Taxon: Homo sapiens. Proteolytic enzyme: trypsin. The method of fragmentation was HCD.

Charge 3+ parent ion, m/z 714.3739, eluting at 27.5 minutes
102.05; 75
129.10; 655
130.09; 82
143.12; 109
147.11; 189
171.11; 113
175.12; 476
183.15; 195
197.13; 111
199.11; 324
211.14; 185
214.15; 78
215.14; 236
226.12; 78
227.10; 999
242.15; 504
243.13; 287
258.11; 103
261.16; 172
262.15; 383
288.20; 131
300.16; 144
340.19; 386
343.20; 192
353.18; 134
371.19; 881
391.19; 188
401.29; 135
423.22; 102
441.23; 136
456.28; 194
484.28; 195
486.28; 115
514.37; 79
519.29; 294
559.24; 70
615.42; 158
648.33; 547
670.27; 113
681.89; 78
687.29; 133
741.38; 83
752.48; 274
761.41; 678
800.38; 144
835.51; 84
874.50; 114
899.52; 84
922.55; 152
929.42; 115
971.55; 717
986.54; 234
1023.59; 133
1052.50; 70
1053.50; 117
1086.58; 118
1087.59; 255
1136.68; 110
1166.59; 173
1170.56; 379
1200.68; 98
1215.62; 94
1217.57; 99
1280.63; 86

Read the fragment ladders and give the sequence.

At charge 3+, a precursor m/z of 714.3739 gives a neutral mass of 2140.100 Da.

With water plus a proton (19.018) as the starting point, the y ladder from the C-terminus reads:
y1 175.12: +156.10 = R
y2 262.15: +87.03 = S
y3 391.19: +129.04 = E
y4 519.29: +128.10 = K
y5 648.33: +129.04 = E
y6 761.41: +113.08 = L/I
y7 874.50: +113.09 = L/I
y8 971.55: +97.05 = P
y9 1086.58: +115.03 = D
y10 1215.62: +129.04 = E
From the last y ion up to MH+: 925.49 = an unassigned stretch

We read the b series from the N-terminus, starting from a proton (1.007):
b? 242.15: +241.14 = possibly L/I + Q
b? 371.19: +129.04 = E
b? 484.28: +113.09 = L/I
b? 741.38: +257.10 = possibly A + W, or C(+57.02) + P, or E + Q
b? 1170.56: +429.18 = an unassigned stretch

The complement of y 1215.62 lies 185.11 from b 741.38: possibly G + K

Reading, N- to C-terminus: [241.14]EL[257.10][185.11]EDPLLEKESR (unresolved stretches are given as masses). Each L may be isoleucine.

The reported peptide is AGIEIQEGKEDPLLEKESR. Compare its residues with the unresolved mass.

AGI accounts for the 241.14 gap (calc. 241.143).
QE accounts for the 257.10 gap (calc. 257.101).
GK accounts for the 185.11 gap (calc. 185.116).
Total: 2140.101 Da calculated, 2140.100 Da from the precursor.

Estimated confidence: confident, 99%
Fragment matches: b4 (371.19), y8 (971.55), y6 (761.41), y5 (648.33), b3 (242.15), y1 (175.12), y2 (262.15), b11 (1170.56), y4 (519.29), internal IE (243.13), internal IE-CO (215.14), internal PL-CO (183.15), b5 (484.28), a5 (456.28), a4 (343.20), y3 (391.19), internal PL (211.14), internal GIE (300.16), b4-H2O (353.18), y9 (1086.58), y8^2 (486.28), y7 (874.50), internal GI (171.11), internal GI-CO (143.12), internal QE (258.11), y10 (1215.62), b7 (741.38), a3 (214.15), imm(E) (102.05)